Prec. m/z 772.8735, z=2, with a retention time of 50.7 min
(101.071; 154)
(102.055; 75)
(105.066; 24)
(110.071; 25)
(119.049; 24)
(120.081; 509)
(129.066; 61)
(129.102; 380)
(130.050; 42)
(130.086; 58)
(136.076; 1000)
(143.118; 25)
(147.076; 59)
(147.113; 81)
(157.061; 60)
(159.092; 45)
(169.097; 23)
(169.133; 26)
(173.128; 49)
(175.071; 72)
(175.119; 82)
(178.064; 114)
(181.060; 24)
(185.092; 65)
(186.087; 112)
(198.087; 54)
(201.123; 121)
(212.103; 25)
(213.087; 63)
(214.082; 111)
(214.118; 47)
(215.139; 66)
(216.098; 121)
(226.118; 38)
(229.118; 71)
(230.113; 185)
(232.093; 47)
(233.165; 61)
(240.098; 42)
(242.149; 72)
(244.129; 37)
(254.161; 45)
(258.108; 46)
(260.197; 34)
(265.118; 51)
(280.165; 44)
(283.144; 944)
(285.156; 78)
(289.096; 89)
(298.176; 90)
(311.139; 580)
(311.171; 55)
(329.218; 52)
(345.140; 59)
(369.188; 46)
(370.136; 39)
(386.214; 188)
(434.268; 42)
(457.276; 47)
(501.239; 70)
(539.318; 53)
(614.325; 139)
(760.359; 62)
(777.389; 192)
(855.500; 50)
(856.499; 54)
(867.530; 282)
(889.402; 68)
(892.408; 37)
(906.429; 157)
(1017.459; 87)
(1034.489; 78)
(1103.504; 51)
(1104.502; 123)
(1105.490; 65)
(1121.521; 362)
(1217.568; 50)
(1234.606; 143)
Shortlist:
  YFISQEYLDRPN, 99%
PTMs: none | Error: +1.1 ppm | Intensity explained: 66% | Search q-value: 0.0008 | Observed mass: 1543.732 Da | Order taken from the database: Y1-F2, P11-N12
Peak identities: 136.08 is immonium Y, 283.14 is a2, 311.14 is b2, 120.08 is immonium F, 1121.52 is y9, 777.39 is y6, 386.21 is y3, 230.11 is y2, 906.43 is y7, 101.07 is immonium Q, 1234.61 is y10, 614.33 is y5, 1104.50 is y9-17, 201.12 is int(IS), 216.10 is int(SQ), 1017.46 is y8-17, 1034.49 is y8, 102.06 is immonium E, 229.12 is int(LD), 501.24 is y4, 889.40 is y7-17, 213.09 is y2-17, 760.36 is y6-17, 345.14 is int(SQE), 198.09 is int(SQ-18), 1103.50 is y9-18, 1217.57 is y10-17, 173.13 is int(IS-28), 258.11 is int(QE), 369.19 is y3-17, 254.16 is int(RP), 240.10 is int(QE-18), 212.10 is y2-18

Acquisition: This one is from Synechococcus elongatus PCC 7942 = FACHB-805. Sample conditions: strain: PCC 7942; material: isolated thylakoid membranes; genotype: wild type; medium: BG11; treatment: growth light (40 µmol photons m-2 s-1); time: 14 days. Peptides were produced with trypsin as the protease. Instrument = Q Exactive.